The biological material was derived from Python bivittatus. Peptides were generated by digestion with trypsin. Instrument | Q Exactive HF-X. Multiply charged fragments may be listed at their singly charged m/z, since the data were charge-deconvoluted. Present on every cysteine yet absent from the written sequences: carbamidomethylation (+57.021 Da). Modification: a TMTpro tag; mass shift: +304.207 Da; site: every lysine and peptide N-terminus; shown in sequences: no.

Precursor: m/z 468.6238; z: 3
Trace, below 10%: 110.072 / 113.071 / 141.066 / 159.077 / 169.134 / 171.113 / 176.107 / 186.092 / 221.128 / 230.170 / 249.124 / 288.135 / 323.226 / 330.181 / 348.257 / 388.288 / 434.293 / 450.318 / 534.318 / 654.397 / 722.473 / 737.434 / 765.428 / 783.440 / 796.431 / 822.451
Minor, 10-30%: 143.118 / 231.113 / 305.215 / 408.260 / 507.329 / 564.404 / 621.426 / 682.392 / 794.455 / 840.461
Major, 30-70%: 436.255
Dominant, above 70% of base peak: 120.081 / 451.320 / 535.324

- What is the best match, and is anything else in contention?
  1. MVFTGLK, 99%

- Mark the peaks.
  - 451.320: y_1 +K
- 564.404: y_2 +L
- 621.426: y_3 +G
- 722.473: y_4 +T
- 436.255: b_1 +M
- 535.324: b_2 +V
- 682.392: b_3 +F
- 783.440: b_4 +T
- 840.461: b_5 +G
- 434.293: y_1-NH3
- 765.428: b_4-H2O
- 822.451: b_5-H2O
- 408.260: a_1
- 507.329: a_2
- 654.397: a_3
- 141.066: internal-TG-H2O
- 143.118: internal-GL-CO
- 159.077: internal-TG
- 171.113: internal-GL
- 221.128: internal-FT-CO
- 231.113: internal-FT-H2O
- 249.124: internal-FT
- 120.081: imm F
- 305.215: tag ion

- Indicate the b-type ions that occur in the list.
  b1, b2, b3, b4 and b5.

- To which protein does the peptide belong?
  Cytochrome c (LOC103054542, A0A9F2N5D5), residues 81 to 87.

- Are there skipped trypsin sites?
  No missed cleavages.

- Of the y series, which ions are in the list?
  y1, y2, y3 and y4.